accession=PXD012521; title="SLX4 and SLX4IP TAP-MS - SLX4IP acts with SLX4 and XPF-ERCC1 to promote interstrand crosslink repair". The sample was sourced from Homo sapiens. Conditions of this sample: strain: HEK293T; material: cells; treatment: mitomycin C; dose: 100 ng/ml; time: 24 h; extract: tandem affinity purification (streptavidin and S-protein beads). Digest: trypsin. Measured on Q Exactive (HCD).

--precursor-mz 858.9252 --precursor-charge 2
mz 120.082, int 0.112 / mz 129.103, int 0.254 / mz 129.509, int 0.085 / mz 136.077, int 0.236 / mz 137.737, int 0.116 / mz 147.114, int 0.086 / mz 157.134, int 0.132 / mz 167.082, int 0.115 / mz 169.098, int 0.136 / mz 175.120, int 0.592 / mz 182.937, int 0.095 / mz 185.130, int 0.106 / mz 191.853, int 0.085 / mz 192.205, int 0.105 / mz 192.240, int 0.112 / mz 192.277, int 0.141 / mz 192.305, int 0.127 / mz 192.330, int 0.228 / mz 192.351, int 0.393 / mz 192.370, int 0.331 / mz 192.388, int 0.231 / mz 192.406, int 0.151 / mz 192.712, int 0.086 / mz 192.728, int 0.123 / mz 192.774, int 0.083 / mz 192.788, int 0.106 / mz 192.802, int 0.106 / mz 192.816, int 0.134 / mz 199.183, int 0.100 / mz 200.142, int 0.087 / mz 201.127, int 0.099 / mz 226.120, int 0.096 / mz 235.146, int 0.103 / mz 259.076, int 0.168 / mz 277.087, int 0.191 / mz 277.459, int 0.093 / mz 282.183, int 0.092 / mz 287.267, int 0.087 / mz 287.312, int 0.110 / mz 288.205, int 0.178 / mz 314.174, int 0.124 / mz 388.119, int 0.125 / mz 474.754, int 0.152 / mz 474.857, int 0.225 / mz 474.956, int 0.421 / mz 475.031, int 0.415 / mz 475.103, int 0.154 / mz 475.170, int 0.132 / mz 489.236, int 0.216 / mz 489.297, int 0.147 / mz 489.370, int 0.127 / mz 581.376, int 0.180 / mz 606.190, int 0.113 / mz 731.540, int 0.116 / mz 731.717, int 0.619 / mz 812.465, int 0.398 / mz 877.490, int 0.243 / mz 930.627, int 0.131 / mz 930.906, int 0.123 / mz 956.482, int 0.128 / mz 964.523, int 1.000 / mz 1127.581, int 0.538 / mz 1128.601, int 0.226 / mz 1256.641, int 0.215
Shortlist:
- IAEM[+15.9949]EYSGANSIFLR (99%)
PTMs: oxidation on M4 | Molecular formula: C75H117N19O25S | Monoisotopic mass: 1715.8189 Da | Matched intensity: 28% | Cleavages seen: 8 of 14 | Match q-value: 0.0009 | Species: Homo sapiens | Precursor neutral mass: 1715.836 Da | Order taken from the database: I1-A2, G8-F13
Fragment assignments: y1 +R at 175.12; y2 +L at 288.21; y8 at 877.49; y9 +S at 964.52; y10 +Y at 1127.58; y11 +E at 1256.64; b2 +IA at 185.13; b3 +E at 314.17; a2 at 157.13; immonium F at 120.08; immonium Y at 136.08